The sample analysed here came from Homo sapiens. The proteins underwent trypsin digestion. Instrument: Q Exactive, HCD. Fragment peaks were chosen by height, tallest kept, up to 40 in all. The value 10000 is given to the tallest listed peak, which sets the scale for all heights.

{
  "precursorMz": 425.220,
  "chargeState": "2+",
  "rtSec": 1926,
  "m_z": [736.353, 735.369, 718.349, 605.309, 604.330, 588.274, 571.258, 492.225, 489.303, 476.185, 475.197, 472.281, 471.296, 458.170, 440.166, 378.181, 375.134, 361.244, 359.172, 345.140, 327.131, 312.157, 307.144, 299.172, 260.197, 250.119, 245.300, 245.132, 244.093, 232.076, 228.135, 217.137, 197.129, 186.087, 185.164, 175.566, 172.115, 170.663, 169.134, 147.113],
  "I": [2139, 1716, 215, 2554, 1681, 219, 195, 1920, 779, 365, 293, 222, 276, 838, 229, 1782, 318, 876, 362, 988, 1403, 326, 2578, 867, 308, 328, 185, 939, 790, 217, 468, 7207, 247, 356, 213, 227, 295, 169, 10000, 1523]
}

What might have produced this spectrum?
IMINAC(cam)K
Estimated probability: 99%

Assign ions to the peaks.
147.113,y1+
186.087,int. NA
217.137,a2+
228.135,int. IN
232.076,int. AC(cam)
245.132,b2+
299.172,int. INA
307.144,y2+
359.172,int. MIN
378.181,y3+
475.197,y4-NH3+
492.225,y4+
605.309,y5+
736.353,y6+

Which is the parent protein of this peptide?
Ribose-phosphate pyrophosphokinase 1 (PRPS1, P60891), residues 72 to 78; the same sequence is also encoded elsewhere (other genes: 2).